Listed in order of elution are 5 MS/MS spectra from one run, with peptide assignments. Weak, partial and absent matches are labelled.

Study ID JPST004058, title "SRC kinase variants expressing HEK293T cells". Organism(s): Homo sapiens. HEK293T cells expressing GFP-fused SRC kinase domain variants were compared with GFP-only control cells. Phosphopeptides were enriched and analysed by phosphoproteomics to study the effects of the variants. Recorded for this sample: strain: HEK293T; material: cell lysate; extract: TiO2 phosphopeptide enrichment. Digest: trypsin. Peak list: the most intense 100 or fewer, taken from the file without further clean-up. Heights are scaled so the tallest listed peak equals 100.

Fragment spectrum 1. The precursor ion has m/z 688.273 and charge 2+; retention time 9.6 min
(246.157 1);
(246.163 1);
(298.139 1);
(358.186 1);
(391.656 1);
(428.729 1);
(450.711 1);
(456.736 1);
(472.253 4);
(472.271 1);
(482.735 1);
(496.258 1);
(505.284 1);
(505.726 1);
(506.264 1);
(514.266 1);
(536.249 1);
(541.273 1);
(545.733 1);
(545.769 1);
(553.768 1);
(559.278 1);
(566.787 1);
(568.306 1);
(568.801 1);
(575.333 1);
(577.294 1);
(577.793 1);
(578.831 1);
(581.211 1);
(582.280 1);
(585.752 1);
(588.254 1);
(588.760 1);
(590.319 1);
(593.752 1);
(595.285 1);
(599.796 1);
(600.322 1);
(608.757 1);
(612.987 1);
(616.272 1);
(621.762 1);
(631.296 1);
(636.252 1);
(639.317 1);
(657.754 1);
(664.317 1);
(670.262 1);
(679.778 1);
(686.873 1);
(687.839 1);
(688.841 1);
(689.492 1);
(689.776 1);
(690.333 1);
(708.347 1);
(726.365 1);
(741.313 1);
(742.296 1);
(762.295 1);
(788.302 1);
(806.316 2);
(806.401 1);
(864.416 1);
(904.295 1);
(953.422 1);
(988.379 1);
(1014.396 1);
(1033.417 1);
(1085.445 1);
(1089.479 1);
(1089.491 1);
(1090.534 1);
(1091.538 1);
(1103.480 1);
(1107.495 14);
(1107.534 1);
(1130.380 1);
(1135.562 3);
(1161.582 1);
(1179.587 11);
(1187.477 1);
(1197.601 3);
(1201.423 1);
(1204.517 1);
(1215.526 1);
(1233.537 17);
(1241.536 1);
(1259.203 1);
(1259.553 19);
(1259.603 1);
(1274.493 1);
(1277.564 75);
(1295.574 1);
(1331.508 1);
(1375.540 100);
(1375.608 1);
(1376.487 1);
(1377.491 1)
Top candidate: TS[Phospho]PGGRTS[Phospho]PEAR (45%); else T[Phospho]SPGGRTS[Phospho]PEAR (5%); else TS[Phospho]PGGRT[Phospho]SPEAR (5%)
Precursor neutral mass: 1374.531 Da
Annotated peaks, taking the likeliest candidate:
246.157: y2
456.736: y9-H3PO4 2+
472.253: y4
505.726: y9 2+
541.273: y5-H3PO4
545.733: y10-NH3 2+
588.760: y11-H3PO4 2+
636.252: b6
639.317: b7-H3PO4
806.316: b8-H3PO4
904.295: b8
953.422: y8
1089.479: y10-H2O
1107.495: y10
1130.380: b10
1201.423: b11
1274.493: y11
1375.540: p

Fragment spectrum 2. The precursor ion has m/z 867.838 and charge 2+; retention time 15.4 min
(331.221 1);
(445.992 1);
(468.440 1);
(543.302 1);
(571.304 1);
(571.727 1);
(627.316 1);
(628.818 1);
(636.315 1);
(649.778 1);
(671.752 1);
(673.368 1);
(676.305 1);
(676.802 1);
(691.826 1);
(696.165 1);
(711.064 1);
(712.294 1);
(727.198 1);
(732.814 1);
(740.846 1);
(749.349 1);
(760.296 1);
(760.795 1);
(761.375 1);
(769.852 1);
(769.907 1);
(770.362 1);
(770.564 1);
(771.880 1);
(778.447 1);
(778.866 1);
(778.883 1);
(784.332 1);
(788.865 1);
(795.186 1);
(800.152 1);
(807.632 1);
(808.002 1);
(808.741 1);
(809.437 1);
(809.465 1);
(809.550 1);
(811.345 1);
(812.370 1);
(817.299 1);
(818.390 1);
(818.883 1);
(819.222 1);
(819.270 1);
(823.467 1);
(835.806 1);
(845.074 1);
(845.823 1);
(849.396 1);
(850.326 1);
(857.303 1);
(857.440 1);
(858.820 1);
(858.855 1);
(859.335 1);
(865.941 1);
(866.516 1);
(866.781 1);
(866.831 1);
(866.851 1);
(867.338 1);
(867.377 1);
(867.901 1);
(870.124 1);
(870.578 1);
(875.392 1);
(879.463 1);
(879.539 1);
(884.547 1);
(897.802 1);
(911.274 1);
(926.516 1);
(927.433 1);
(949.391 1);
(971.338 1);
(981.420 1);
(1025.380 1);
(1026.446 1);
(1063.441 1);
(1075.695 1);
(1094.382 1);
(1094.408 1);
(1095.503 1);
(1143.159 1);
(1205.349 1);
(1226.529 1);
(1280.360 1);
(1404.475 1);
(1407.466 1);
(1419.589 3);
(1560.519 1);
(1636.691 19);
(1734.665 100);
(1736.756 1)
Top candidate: SES[Phospho]PC[Carbamidomethyl]LRDS[Phospho]PDRR (35%); else S[Phospho]ESPC[Carbamidomethyl]LRDS[Phospho]PDRR (20%)
Precursor neutral mass: 1733.661 Da
Annotated peaks, taking the likeliest candidate:
331.221: y2
543.302: y4
627.316: y10-H3PO4 2+
676.305: y10 2+
676.802: y10 2+ 13C
812.370: b7-H3PO4
858.820: p-H2O 2+
859.335: p-NH3 2+
981.420: y7
1025.380: b8
1094.408: b9-H3PO4
1404.475: b11
1734.665: p

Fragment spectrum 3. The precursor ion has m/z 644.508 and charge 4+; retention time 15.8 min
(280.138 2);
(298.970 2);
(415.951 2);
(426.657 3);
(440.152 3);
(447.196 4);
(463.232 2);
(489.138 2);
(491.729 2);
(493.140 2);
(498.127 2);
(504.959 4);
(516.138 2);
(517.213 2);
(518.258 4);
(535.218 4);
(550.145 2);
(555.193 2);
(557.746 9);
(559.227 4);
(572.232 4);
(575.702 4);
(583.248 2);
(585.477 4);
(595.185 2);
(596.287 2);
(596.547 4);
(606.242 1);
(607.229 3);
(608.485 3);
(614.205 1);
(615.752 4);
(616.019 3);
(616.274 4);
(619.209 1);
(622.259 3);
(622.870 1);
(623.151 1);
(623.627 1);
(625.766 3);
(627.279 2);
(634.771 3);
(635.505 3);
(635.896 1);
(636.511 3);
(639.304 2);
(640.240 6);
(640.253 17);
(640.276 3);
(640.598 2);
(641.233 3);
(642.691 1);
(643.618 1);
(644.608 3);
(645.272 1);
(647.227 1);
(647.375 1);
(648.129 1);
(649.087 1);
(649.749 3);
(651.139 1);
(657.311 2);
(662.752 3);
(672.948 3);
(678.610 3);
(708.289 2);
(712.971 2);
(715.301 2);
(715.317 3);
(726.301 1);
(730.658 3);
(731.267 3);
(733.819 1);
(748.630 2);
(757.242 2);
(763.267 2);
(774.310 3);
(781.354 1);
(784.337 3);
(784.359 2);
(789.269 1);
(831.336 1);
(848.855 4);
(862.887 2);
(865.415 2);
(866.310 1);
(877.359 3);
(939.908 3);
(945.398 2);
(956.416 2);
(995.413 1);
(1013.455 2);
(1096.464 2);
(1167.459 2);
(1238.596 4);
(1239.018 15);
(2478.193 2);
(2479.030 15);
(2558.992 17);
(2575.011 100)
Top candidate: RDS[Phospho]SSHEETGASHTLY[Phospho]GHGVC[Carbamidomethyl]K (40%); else RDSS[Phospho]SHEETGASHTLY[Phospho]GHGVC[Carbamidomethyl]K (25%); else RDSSS[Phospho]HEETGASHTLY[Phospho]GHGVC[Carbamidomethyl]K (20%)
Precursor neutral mass: 2574.003 Da
Annotated peaks, taking the likeliest candidate:
440.152: b7 2+
463.232: y4
555.193: b9 2+
557.746: y9 2+
559.227: b15 3+
595.185: b5-H2O
640.240: b16 3+
640.253: p-NH3 4+
640.276: y6-NH3
657.311: y6
662.752: b12 2+
712.971: y19 3+
731.267: b13 2+
733.819: y13 2+
784.337: y14 2+
848.855: y15 2+
1096.464: y9-H2O
2575.011: p

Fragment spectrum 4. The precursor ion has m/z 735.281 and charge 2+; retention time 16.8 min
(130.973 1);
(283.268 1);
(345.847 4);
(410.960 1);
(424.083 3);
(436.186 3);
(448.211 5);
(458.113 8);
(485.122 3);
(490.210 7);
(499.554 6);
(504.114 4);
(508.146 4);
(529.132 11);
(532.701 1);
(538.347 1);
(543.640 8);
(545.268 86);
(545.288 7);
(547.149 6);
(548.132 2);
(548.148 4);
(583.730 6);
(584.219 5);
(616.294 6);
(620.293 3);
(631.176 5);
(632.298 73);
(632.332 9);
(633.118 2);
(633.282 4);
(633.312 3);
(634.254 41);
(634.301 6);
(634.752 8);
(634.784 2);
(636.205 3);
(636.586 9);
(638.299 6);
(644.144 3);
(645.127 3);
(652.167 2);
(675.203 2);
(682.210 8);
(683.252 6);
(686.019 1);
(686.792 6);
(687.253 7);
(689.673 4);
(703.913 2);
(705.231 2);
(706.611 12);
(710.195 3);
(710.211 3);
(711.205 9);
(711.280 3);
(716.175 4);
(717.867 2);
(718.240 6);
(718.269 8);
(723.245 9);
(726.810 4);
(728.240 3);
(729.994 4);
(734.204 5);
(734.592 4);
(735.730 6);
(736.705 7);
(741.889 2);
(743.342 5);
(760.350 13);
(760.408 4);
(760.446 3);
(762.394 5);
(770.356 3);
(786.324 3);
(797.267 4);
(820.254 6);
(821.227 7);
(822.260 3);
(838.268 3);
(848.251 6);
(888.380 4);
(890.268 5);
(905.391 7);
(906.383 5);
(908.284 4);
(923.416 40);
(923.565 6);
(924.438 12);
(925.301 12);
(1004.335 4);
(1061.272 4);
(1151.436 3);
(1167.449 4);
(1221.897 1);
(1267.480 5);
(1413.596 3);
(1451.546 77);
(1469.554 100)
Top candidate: SDTY[Phospho]YQSPTGDR (99%)
Calculated monoisotopic mass: 1468.5508 Da
Precursor neutral mass: 1468.547 Da
Annotated peaks:
448.211: y4
508.146: internal TY[Phospho]Y
529.132: b4-H2O
545.268: y5
547.149: b4
548.148: b4 13C
583.730: y9 2+
632.298: y6
634.254: y10 2+
634.752: y10 2+ 13C
636.205: internal TY[Phospho]YQ
682.210: a5
683.252: y11-NH3 2+
710.211: b5
743.342: y7-NH3
760.350: y7
820.254: b6-H2O
821.227: b6-NH3
838.268: b6
908.284: b7-NH3
923.416: y8
925.301: b7
1004.335: b8-H2O
1267.480: y10
1469.554: p

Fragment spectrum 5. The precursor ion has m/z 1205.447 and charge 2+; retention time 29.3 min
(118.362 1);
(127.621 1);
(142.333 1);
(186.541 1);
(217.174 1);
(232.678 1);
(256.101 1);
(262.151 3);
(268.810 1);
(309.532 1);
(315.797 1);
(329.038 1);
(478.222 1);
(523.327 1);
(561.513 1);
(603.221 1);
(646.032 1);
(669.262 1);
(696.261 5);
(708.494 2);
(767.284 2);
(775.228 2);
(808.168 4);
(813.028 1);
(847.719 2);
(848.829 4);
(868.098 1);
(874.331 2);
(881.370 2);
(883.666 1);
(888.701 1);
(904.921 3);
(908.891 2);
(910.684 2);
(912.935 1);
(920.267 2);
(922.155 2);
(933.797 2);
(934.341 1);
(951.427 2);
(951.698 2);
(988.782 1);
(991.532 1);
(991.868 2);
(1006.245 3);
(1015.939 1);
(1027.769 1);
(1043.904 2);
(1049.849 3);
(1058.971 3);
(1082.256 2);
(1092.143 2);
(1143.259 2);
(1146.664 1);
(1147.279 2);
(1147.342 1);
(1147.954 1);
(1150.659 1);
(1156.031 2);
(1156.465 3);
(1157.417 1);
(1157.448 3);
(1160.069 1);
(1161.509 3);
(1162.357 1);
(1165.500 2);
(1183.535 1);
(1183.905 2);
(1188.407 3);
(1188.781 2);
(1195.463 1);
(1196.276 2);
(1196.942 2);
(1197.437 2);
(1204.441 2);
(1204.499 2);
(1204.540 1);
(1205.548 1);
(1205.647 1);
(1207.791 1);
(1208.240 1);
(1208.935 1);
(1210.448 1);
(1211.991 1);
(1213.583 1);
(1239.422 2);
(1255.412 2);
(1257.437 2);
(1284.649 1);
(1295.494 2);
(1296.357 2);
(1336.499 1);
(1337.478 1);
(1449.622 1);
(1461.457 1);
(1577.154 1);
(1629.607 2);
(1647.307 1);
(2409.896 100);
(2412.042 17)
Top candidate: GSDYSWSYQT[Phospho]PPSSPSSSS[Phospho]SR (25%); else GSDYSWSYQT[Phospho]PPSSPSS[Phospho]SSSR (15%); else GSDYSWSYQT[Phospho]PPSSPSSS[Phospho]SSR (15%); else GSDYSWSYQT[Phospho]PPSS[Phospho]PSSSSSR (5%)
Precursor neutral mass: 2408.879 Da
Annotated peaks, taking the likeliest candidate:
262.151: y2
603.221: y5
696.261: b6
848.829: y15-H2O 2+
874.331: y8
1156.465: p-H3PO4 2+
1157.448: b10-H3PO4
1196.942: p-NH3 2+
1197.437: p-NH3 2+ 13C
1255.412: b10
1336.499: y12
2409.896: p